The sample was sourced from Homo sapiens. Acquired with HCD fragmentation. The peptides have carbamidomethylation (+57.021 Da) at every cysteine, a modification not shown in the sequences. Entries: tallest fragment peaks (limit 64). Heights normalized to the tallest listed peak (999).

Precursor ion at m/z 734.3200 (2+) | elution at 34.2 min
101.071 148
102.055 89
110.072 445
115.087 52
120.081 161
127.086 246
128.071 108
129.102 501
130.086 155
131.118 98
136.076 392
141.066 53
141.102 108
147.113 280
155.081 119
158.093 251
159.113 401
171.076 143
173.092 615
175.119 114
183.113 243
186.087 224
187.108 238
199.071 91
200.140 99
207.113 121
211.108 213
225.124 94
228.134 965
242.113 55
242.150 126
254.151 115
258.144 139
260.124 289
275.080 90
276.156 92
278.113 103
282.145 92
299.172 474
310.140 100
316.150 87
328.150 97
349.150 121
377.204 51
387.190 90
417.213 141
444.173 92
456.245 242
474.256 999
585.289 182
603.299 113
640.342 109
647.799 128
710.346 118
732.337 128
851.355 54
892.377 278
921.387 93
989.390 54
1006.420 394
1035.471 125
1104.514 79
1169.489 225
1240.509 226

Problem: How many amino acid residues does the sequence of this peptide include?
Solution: Residue count: 12.

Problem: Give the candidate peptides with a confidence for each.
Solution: INAYNCEEPTEK
Estimated confidence: highly likely, 90%

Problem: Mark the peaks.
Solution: 147.113 (y1) | 276.156 (y2) | 377.204 (y3) | 474.256 (y4) | 603.299 (y5) | 732.337 (y6) | 892.377 (y7) | 1006.420 (y8) | 1169.489 (y9) | 1240.509 (y10) | 228.134 (b2) | 299.172 (b3) | 129.102 (y1-H2O) | 130.086 (y1-NH3) | 258.144 (y2-H2O) | 456.245 (y4-H2O) | 585.289 (y5-H2O) | 989.390 (y8-NH3) | 211.108 (b2-NH3) | 282.145 (b3-NH3) | 200.140 (a2) | 158.093 (internal NA-CO) | 186.087 (internal NA) | 275.080 (internal NC) | 278.113 (internal YN) | 310.140 (internal EPT-H2O) | 328.150 (internal EPT) | 349.150 (internal NAY) | 102.055 (immonium E) | 136.076 (immonium Y)

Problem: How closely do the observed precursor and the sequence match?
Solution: The calculated m/z comes out at 734.3247, for an error of -6.3 ppm.

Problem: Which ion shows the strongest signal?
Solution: For m/z 474.256, the assignment is y4: the last 4 residues (PTEK), charge 1+.

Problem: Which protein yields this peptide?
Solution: Peroxiredoxin-6 (PRDX6, P30041), residues 86 to 97.

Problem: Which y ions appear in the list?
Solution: y1, y2, y3, y4, y5, y6, y7, y8, y9 and y10.